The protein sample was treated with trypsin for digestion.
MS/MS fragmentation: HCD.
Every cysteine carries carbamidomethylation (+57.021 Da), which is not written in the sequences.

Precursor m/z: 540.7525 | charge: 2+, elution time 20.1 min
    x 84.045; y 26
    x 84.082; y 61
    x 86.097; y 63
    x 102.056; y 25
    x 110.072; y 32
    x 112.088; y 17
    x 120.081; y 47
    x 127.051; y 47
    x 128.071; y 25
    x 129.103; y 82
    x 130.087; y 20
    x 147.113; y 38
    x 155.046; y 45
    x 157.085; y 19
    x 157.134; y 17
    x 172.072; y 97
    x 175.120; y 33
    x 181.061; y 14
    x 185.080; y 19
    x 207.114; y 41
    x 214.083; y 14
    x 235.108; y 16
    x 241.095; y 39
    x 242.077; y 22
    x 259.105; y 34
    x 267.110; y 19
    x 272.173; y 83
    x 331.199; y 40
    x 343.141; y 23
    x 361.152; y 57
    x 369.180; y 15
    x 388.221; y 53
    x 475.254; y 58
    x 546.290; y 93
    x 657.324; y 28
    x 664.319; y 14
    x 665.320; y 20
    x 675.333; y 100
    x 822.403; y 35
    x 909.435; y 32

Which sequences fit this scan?
  GNSFEASGPSK: 0.99

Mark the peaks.
84.045 is immonium E-H2O, 84.082 is immonium K-NH3, 102.056 is immonium E, 120.081 is immonium F, 129.103 is y1-H2O, 130.087 is y1-NH3, 147.113 is y1, 155.046 is b2-NH3, 172.072 is b2, 207.114 is int(SF-CO), 235.108 is int(SF), 241.095 is b3-H2O, 242.077 is b3-NH3, 259.105 is b3, 331.199 is y3, 388.221 is y4, 475.254 is y5, 546.290 is y6, 657.324 is y7-H2O, 675.333 is y7, 822.403 is y8, 909.435 is y9

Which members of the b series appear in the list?
b2 and b3.

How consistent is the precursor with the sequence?
The expected m/z is 540.7515, making the error +1.9 ppm.

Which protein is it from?
Interleukin enhancer-binding factor 3 (ILF3, Q12906), residues 440 to 450.